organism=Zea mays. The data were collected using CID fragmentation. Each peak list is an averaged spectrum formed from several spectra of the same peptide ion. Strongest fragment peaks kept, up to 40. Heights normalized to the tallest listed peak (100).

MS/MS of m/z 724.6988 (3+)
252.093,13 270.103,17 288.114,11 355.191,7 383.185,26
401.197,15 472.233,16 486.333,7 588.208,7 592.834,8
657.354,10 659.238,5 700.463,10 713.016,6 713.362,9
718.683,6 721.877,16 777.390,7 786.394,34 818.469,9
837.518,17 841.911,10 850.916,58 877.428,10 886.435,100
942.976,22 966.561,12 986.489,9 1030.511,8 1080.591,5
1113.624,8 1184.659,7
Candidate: (ac)-ASSLAEEEEAFEHTLLVVR [99%]
Stretches of unproven order: A1-S2, T14-L15, L16-R19
Identified fragments:
mz,ion
270.103,b3-H2O
288.114,b3
383.185,b4-H2O
401.197,b4
472.233,b5
486.333,y4
592.834,y10++
657.354,y11++
700.463,y6
713.362,y12-NH3++
718.683,precursor-H2O+++
721.877,y12++
777.390,y13-H2O++
786.394,y13++
837.518,y7
841.911,y14-H2O++
850.916,y14++
877.428,y15-H2O++
886.435,y15++
942.976,y16++
966.561,y8
986.489,y17++
1113.624,y9
1184.659,y10